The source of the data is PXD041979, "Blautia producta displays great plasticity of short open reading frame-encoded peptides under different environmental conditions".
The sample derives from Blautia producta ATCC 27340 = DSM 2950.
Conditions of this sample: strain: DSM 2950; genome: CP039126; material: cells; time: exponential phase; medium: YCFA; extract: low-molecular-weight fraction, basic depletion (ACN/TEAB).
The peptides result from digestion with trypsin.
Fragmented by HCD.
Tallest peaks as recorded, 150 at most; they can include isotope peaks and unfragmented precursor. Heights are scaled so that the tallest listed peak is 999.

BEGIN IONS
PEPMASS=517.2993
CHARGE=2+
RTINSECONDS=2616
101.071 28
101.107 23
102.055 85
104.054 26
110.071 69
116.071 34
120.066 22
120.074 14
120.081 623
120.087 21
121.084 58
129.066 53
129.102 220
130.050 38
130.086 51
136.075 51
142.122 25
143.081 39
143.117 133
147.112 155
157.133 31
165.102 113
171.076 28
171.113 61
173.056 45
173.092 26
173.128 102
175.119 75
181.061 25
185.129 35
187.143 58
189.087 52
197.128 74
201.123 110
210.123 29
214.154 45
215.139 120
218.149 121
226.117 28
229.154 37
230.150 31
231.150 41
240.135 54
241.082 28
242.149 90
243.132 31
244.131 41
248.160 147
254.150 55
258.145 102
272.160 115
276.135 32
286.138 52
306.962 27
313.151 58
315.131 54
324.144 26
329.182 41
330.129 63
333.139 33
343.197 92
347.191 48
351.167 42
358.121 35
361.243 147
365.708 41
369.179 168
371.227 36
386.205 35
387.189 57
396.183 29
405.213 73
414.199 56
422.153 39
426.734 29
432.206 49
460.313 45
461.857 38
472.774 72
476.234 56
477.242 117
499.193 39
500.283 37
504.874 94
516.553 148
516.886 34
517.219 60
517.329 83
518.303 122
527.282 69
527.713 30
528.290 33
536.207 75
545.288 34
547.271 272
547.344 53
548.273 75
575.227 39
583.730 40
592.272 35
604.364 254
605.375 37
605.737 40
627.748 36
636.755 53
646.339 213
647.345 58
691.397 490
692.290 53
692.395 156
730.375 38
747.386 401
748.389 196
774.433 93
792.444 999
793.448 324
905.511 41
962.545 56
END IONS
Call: AGITSGSVLTK (confidence 99%)
Mass error: +2.4 ppm; Backbone bonds with an ion: 10 of 10; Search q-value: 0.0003; Protein match: Trypsin-like serine protease (GXM18_24065, A0ABX6JHZ1); Protein positions: 397-407; Order not fixed by the main ion series: none
Fragment ions:
- 101.071: a2
- 101.107: imm K
- 129.066: b2
- 129.102: y1-H2O
- 130.086: y1-NH3
- 147.112: y1
- 214.154: a3
- 226.117: int. GSV-H2O
- 230.150: y2-H2O
- 242.149: b3
- 244.131: int. GSV
- 248.160: y2
- 254.150: int. GIT-H2O
- 272.160: int. GIT
- 333.139: int. TSGS
- 343.197: b4
- 361.243: y3
- 460.313: y4
- 472.774: y10-H2O^2+
- 547.344: y5
- 604.364: y6
- 691.397: y7
- 692.395: y7 13C
- 774.433: y8-H2O
- 792.444: y8
- 793.448: y8 13C
- 962.545: y10